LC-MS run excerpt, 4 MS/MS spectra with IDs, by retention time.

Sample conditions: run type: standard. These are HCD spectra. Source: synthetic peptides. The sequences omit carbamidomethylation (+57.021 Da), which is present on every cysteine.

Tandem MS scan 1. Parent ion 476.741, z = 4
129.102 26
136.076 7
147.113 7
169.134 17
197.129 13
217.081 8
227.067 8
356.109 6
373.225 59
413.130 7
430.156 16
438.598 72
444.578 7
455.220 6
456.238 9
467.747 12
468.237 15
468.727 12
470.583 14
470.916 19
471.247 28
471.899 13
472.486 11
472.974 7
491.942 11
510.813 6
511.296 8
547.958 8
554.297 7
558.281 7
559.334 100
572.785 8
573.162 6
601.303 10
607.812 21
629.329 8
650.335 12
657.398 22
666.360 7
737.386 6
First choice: EDEGCPVPPERPLPRR
Certainty: 90%
Marked peaks:
  169.13 int. PV-CO
  197.13 int. PV
  217.08 a2
  227.07 b2-H2O
  356.11 b3-H2O
  373.23 y9+++
  413.13 b4-H2O
  438.60 y11+++
  472.49 precursor-NH3++++
  491.94 y12+++
  510.81 y8++
  559.33 y9++
  573.16 b5-H2O
  657.40 y11++

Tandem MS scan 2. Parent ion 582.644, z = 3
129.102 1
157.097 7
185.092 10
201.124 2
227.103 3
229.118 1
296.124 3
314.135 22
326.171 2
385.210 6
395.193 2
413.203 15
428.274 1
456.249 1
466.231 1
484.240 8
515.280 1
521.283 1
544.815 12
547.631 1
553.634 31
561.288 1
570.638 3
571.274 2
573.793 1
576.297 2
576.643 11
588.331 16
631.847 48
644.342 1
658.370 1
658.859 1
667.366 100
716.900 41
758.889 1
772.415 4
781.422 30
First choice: SPEVASSPSYLTVPRR
Certainty: 90%
Marked peaks:
  157.10 a2
  185.09 b2
  201.12 int. TV
  227.10 int. PE
  229.12 int. EV
  296.12 b3-H2O
  314.14 b3
  326.17 int. PEV
  385.21 a4
  395.19 b4-H2O
  413.20 b4
  428.27 y3
  456.25 a5
  466.23 b5-H2O
  484.24 b5
  521.28 y14+++
  544.82 y9++
  553.63 y15+++
  571.27 b6
  576.64 precursor-H2O+++
  588.33 y10++
  631.85 y11++
  658.86 y12-NH3++
  667.37 y12++
  716.90 y13++
  772.42 y14-H2O++
  781.42 y14++

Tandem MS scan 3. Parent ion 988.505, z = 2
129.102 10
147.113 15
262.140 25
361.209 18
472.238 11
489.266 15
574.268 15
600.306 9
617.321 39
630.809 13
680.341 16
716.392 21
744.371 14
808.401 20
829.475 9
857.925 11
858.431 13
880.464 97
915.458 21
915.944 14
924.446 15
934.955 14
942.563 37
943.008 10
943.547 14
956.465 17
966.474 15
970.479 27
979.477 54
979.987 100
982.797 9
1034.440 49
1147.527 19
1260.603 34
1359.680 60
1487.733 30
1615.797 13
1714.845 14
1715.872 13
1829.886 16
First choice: SELRLCCDLLVQQVDK
Certainty: 99%
Marked peaks:
  129.10 y1-H2O
  147.11 y1
  262.14 y2
  361.21 y3
  472.24 y4-NH3
  489.27 y4
  574.27 b9++
  600.31 y5-NH3
  617.32 y5
  630.81 b10++
  680.34 b11++
  716.39 y6
  744.37 b12++
  808.40 b13++
  829.48 y7
  857.93 b14++
  858.43 b14++ iso1
  880.46 y14++
  915.46 b15++
  942.56 y8
  979.99 precursor-NH3++
  1034.44 b8
  1147.53 b9
  1260.60 b10
  1359.68 b11
  1487.73 b12
  1615.80 b13
  1714.85 b14
  1829.89 b15

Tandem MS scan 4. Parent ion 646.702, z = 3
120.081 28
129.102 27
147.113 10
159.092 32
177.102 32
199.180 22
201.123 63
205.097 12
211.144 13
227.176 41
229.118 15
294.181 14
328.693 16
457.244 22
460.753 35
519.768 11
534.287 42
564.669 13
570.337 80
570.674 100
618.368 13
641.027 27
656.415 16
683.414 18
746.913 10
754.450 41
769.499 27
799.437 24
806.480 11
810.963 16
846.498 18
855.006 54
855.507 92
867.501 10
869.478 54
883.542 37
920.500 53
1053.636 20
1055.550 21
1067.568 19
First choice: GFLKPLINWDAILYFK
Certainty: 99%
Marked peaks:
  120.08 F immonium
  129.10 y1-H2O
  147.11 y1
  159.09 W immonium
  177.10 a2
  199.18 int. LI-CO
  205.10 b2
  211.14 int. PL
  227.18 int. LI
  294.18 y2
  457.24 y3
  519.77 y8-NH3++
  641.03 precursor-NH3+++
  656.42 b6
  683.41 y5
  746.91 y12++
  754.45 y6
  769.50 b7
  810.96 y13++
  867.50 y14++
  869.48 y7
  883.54 b8
  1055.55 y8